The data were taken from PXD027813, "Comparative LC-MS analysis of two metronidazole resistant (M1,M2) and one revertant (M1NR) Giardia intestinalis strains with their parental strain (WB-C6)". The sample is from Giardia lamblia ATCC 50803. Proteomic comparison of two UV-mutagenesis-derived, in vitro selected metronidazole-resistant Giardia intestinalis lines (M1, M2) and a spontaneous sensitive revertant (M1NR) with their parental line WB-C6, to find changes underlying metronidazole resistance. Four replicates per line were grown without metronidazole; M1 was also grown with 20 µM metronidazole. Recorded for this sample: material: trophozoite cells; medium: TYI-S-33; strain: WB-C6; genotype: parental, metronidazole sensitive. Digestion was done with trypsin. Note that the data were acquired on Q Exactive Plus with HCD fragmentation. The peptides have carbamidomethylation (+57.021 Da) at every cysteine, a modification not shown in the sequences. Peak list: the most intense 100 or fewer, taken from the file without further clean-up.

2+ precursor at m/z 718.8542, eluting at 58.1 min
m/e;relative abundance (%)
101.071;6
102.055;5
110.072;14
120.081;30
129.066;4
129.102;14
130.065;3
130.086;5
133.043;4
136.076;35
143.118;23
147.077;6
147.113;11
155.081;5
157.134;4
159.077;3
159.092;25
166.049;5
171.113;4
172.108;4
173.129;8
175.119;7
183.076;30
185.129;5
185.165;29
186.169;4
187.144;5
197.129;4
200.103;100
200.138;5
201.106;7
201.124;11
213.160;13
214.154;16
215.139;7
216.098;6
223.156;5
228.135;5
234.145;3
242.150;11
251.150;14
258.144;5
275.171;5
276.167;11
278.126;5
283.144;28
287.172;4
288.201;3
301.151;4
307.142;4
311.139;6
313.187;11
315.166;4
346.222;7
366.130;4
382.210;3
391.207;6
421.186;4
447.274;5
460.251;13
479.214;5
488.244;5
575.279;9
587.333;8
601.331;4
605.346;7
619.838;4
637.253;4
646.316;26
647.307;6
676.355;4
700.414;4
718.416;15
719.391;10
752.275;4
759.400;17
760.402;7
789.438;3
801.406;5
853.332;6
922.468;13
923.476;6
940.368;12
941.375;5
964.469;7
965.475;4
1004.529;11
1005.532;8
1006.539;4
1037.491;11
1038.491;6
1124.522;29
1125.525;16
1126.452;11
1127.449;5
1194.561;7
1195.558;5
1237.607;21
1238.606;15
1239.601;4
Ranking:
1) AQLSDYIADNAQK	99%
Elemental formula: C61H97N17O23
Precursor mass error: -0.3 ppm
Bond coverage: 10 of 12
Species: Giardia intestinalis
Precursor neutral mass: 1435.694 Da
Peak labels: y_1 = 147.11; y_2 = 275.17; y_4 = 460.25; y_5 = 575.28; y_6 = 646.32; y_7 = 759.40; y_8 = 922.47; y_9 = 1037.49; y_10 = 1124.52; y_11 = 1237.61; b_2 = 200.10; b_3 = 313.19; y_1-H2O = 129.10; y_1-NH3 = 130.09; y_2-NH3 = 258.14; b_2-NH3 = 183.08; b_4-H2O = 382.21; a_2 = 172.11; int(SDY) = 366.13; int(LSDY) = 479.21; imm. Q = 101.07; imm. Y = 136.08; b_2 iso1 = 201.11; y_7 iso1 = 760.40; y_8 iso1 = 923.48; y_9 iso1 = 1038.49; y_10 iso1 = 1125.53; y_11 iso1 = 1238.61; y_11 iso2 = 1239.60
Further peaks fit a co-eluting peptide: FYWSTDTDNCK, charge 2, m/z 718.79; its peaks: y_2 = 307.14; b_2 = 311.14; y_3 = 421.19; y_7 = 853.33; y_8 = 940.37; y_9 = 1126.45